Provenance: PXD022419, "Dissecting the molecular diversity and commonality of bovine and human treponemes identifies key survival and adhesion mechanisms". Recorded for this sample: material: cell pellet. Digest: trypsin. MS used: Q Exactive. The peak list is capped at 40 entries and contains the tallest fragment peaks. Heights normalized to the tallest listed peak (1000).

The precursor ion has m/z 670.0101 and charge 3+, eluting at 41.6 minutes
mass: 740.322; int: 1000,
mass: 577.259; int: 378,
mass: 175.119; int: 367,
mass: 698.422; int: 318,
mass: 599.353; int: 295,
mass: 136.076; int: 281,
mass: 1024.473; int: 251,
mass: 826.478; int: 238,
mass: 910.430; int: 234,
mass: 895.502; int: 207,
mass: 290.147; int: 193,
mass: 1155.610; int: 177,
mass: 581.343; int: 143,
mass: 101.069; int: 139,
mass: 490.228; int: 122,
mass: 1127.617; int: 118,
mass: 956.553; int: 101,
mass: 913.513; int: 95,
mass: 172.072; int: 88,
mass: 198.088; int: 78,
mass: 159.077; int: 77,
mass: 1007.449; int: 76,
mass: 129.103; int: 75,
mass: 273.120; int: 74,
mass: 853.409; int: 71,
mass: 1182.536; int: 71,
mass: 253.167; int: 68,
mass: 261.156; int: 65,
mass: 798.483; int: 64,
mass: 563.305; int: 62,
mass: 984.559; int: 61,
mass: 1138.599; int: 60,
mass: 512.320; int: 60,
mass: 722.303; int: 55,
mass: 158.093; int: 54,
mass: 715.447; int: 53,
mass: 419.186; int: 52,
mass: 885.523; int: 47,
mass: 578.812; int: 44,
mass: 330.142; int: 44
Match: IRELSVQSANGIYSAEDR
Certainty: 99%
Elemental formula: C84H138N26O31; Monoisotopic mass: 2007.0021 Da; Share of listed intensity explained: 90%; Bonds covered: 14 of 17; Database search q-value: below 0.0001; Neutral mass: 2007.008 Da; Order not fixed by the main ion series: I1-L4
Peak assignments: 740.32 y6; 577.26 y5; 175.12 y1; 698.42 b6; 599.35 b5; 136.08 immonium Y; 1024.47 y9; 826.48 b7; 910.43 y8; 895.50 b8-H2O; 290.15 y2; 1155.61 b11; 581.34 b5-H2O; 490.23 y4; 1127.62 a11; 956.55 a9; 913.51 b8; 172.07 int. NG; 159.08 int. SA; 1007.45 y9-NH3; 273.12 y2-NH3; 853.41 y7; 1182.54 y11; 253.17 b2-NH3; 798.48 a7; 984.56 b9; 512.32 b4; 158.09 y1-NH3; 419.19 y3; 885.52 a8; 330.14 int. SANG